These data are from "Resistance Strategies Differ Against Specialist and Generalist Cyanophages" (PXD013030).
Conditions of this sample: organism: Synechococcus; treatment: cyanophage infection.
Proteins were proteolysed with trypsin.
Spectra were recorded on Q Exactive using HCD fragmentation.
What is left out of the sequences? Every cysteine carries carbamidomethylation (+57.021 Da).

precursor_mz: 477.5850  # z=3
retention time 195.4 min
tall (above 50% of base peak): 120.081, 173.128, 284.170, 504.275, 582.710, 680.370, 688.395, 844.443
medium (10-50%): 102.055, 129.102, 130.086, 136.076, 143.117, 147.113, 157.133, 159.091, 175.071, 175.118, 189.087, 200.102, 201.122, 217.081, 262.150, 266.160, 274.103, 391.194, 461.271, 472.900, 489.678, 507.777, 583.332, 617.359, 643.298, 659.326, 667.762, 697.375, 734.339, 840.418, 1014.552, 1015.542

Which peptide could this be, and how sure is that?
LSSEGLFNWLHK
ID confidence: 0.99

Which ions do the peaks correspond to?
120.081 [immonium F]; 844.443 [y6]; 284.170 [y2]; 173.128 [a2]; 147.113 [y1]; 659.326 [y11²⁺]; 697.375 [y5]; 1014.552 [y8]; 507.777 [y8²⁺]; 201.122 [b2]; 129.102 [y1-H2O]; 217.081 [SE internal]; 102.055 [immonium E]; 189.087 [SE-CO internal]; 130.086 [y1-NH3]; 274.103 [SEG internal]; 583.332 [y4]; 266.160 [y2-H2O]; 159.091 [immonium W]; 175.071 [SS internal]

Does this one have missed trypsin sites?
No site was missed.

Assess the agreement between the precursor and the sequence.
The mass error is -1.6 ppm, as the calculated m/z is 477.5857.

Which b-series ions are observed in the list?
b2.

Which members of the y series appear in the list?
y1, y2, y4, y5, y6, y8 and y11.